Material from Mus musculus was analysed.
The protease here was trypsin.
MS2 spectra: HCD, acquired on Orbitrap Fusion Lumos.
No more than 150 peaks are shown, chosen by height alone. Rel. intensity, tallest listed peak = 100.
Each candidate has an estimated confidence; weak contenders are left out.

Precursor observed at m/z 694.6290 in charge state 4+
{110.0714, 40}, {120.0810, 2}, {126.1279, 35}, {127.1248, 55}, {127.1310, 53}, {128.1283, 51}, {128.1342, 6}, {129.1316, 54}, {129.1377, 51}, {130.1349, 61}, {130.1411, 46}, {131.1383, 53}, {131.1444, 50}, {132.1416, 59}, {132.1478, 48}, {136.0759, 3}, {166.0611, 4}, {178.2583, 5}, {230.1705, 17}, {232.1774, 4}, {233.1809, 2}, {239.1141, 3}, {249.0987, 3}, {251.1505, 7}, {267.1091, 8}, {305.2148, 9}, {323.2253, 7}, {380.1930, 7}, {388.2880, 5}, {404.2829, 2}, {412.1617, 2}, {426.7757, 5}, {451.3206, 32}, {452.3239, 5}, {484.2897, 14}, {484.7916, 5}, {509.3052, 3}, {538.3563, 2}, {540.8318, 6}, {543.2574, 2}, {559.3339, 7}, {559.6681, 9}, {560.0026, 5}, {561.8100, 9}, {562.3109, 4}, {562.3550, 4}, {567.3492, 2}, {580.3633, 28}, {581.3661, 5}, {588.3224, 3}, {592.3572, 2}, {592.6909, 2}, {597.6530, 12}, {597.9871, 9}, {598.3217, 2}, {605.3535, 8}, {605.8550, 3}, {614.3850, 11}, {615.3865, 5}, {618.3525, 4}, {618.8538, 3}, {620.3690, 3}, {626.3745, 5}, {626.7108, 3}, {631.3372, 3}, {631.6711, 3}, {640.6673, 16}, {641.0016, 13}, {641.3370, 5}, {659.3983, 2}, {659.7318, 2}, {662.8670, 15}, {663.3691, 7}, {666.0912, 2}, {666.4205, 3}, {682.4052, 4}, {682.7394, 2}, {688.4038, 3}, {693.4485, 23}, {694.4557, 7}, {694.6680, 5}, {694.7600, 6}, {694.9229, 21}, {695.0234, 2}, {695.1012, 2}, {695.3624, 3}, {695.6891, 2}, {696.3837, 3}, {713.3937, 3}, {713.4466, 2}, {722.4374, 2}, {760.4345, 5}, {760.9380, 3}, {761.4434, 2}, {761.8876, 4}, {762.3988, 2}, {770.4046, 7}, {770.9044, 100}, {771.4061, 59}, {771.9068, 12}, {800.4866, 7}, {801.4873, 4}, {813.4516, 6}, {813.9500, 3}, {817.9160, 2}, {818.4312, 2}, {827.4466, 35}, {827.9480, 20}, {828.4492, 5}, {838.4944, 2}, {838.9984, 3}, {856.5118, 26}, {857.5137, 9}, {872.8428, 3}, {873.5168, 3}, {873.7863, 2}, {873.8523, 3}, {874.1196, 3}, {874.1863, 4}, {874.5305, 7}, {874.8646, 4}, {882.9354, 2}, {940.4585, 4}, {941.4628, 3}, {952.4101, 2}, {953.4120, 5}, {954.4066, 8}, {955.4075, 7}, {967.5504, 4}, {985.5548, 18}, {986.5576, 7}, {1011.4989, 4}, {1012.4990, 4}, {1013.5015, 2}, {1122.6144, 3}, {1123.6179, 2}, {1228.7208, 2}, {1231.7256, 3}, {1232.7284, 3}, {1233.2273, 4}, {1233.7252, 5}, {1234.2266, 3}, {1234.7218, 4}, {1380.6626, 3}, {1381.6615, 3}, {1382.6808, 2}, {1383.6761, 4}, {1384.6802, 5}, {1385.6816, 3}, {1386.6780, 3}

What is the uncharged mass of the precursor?
2774.487 Da = 4 × (m/z − 1.00728).

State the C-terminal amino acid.
It is lysine (K).

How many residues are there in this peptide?
It has 15 residues.

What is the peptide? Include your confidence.
[TMTpro]-K[TMTpro]DDLEDTDIHEYLEK[TMTpro]
Match probability: 99%

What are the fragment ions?
immonium H 110.0714 | tag reporter 126.1279 | tag reporter 127.1248 | tag reporter 127.1310 | tag reporter 128.1283 | tag reporter 128.1342 | tag reporter 129.1316 | tag reporter 129.1377 | tag reporter 130.1349 | tag reporter 130.1411 | tag reporter 131.1383 | tag reporter 131.1444 | tag reporter 132.1416 | tag reporter 132.1478 | immonium Y 136.0759 | internal-HE-28 239.1141 | internal-HE-18 249.0987 | internal-IH 251.1505 | internal-HE 267.1091 | intact tag 305.2148 | internal-IHE 380.1930 | b(2)(2+) 426.7757 | y(1) 451.3206 | y(1) M+1 452.3239 | b(3)(2+) 484.2897 | b(3)(2+) M+1 484.7916 | b(4)(2+) 540.8318 | internal-IHEY 543.2574 | y(6)(2+) 561.8100 | y(6)(2+) M+1 562.3109 | y(2)-18 562.3550 | y(2) 580.3633 | y(2) M+1 581.3661 | b(10)(3+) 597.6530 | b(10)(3+) M+1 597.9871 | b(10)(3+) M+2 598.3217 | b(5)(2+) 605.3535 | b(5)(2+) M+1 605.8550 | y(7)(2+) 618.3525 | y(7)(2+) M+1 618.8538 | b(11)(3+) 640.6673 | b(11)(3+) M+1 641.0016 | b(11)(3+) M+2 641.3370 | b(6)(2+) 662.8670 | b(6)(2+) M+1 663.3691 | b(7)(2+) 713.3937 | b(8)(2+) 770.9044 | b(8)(2+) M+1 771.4061 | b(8)(2+) M+2 771.9068 | b(9)(2+) 827.4466 | b(9)(2+) M+1 827.9480 | b(9)(2+) M+2 828.4492 | y(4)-18 838.4944 | y(4) 856.5118 | y(4) M+1 857.5137 | y(5)-18 967.5504 | y(5) 985.5548 | y(5) M+1 986.5576 | y(6) 1122.6144 | y(6) M+1 1123.6179

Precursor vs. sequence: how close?
The mass error is +2.6 ppm, as the calculated m/z is 694.6272.

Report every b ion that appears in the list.
b2, b3, b4, b5, b6, b7, b8, b9, b10 and b11.

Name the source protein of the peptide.
GTPase IMAP family member 4 (Gimap4, Q99JY3), residues 156 to 170.

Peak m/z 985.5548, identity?
You are looking at y(5) at m/z 985.5548, which corresponds to the last 5 residues (EYLEK), charge 1+.